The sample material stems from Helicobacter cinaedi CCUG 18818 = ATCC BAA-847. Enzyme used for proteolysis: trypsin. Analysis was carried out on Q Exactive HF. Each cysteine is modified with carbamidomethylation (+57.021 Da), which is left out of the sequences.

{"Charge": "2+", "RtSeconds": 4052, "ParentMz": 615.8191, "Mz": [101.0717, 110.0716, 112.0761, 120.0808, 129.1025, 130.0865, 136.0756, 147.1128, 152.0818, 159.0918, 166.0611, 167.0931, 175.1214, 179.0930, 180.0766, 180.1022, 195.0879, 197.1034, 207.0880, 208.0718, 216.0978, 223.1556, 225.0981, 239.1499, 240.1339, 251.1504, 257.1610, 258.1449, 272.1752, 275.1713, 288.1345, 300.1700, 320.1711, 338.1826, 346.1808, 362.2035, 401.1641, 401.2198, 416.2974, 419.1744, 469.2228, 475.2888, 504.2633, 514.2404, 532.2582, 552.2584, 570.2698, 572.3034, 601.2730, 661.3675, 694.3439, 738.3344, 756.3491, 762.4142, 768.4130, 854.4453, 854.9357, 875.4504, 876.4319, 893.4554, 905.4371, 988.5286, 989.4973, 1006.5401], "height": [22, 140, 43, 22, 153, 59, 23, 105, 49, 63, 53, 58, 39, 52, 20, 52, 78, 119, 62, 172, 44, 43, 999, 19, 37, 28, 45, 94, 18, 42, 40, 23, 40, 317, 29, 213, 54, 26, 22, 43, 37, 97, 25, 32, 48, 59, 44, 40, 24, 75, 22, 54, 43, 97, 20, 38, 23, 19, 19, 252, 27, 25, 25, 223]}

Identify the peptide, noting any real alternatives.
SHIMTWLSQK (prob. 99%)

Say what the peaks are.
imm Q 101.0717, imm H 110.0716, y1-H2O 129.1025, y1-NH3 130.0865, y1 147.1128, imm W 159.0918, a2 197.1034, b2-H2O 207.0880, int. SQ 216.0978, int. HI-CO 223.1556, b2 225.0981, int. HI 251.1504, y2-H2O 257.1610, y2-NH3 258.1449, int. WL-CO 272.1752, y2 275.1713, int. TW 288.1345, int. WL 300.1700, b3-H2O 320.1711, b3 338.1826, int. IMT 346.1808, y3 362.2035, int. MTW-H2O 401.1641, int. TWL 401.2198, int. MTW 419.1744, b4 469.2228, y4 475.2888, int. IMTW 532.2582, b5-H2O 552.2584, b5 570.2698, y9^2 572.3034, y5 661.3675, b6-H2O 738.3344, b6 756.3491, y6 762.4142, y7-H2O 875.4504, y7-NH3 876.4319, y7 893.4554, y8-H2O 988.5286, y8 1006.5401

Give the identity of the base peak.
For m/z 225.0981, the assignment is b2: the first 2 residues (SH), charge 1+.